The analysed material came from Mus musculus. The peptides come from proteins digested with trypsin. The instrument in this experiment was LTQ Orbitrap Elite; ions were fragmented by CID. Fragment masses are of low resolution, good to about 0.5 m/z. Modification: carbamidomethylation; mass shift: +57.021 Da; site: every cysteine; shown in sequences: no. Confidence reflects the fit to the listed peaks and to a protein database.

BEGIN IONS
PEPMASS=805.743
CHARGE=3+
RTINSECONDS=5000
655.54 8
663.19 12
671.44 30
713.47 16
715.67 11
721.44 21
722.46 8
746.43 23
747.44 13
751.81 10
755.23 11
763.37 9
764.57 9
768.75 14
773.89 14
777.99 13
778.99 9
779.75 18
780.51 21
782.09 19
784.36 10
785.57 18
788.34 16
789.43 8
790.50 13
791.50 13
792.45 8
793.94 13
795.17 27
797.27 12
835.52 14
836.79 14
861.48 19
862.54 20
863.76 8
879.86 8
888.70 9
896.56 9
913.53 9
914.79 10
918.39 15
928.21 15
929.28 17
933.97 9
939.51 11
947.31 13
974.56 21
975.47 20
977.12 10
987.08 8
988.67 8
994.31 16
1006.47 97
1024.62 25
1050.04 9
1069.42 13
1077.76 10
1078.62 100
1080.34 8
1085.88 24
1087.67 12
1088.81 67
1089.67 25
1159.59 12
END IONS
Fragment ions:
746.43 → y6
861.48 → y7
974.56 → y8
1087.67 → y9
721.44 → b12^2
777.99 → b13^2
835.52 → b14^2
1085.88 → b18^2
988.67 → a8
747.44 → y6 isotope
ID: RQN[Deamidated]KDLMELQALIDSHFEAR (0.15); RQNKDLMELQ[Deamidated]ALIDSHFEAR (0.10); RQ[Deamidated]NKDLMELQALIDSHFEAR (0.05)
The doubt is over which residue is modified.
Observed mass: 2414.207 Da